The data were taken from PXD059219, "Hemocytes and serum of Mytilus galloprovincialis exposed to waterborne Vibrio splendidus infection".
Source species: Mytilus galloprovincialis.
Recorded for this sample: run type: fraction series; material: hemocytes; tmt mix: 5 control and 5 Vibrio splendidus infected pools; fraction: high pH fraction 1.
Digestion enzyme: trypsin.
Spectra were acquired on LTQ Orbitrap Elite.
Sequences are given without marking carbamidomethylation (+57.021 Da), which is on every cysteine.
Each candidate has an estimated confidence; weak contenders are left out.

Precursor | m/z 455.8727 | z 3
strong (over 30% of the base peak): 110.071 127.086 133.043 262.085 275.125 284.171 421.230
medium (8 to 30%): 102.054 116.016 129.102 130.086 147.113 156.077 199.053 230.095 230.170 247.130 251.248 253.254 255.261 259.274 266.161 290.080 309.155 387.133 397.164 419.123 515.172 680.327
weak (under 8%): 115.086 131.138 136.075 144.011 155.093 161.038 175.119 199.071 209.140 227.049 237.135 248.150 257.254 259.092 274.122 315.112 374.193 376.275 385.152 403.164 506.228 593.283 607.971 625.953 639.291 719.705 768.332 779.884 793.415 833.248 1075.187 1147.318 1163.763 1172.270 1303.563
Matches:
1) GPCEELCVHHK - almost certain, 99%
Formula: C56H88N18O18S2
Matched intensity: 53%
Cleavages seen: 6 of 10
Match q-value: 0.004
Source protein: Calponin-homology (CH) domain-containing protein (MGAL_10B092334B, A0A8B6CEG0)
Location: 2682-2692
Taxon: Mytilus galloprovincialis
Observed mass: 1364.596 Da
Peak labels: 102.054 is immonium E; 110.071 is immonium H; 127.086 is a2; 129.102 is y1-H2O; 130.086 is y1-NH3; 133.043 is immonium C(cam); 147.113 is y1; 266.161 is y2-H2O; 284.171 is y2; 315.112 is b3; 374.193 is internal VHH; 385.152 is internal ELC-H2O; 387.133 is internal PCE; 397.164 is internal CVH; 403.164 is internal ELC; 419.123 is internal CEE; 421.230 is y3; 680.327 is y5; 793.415 is y6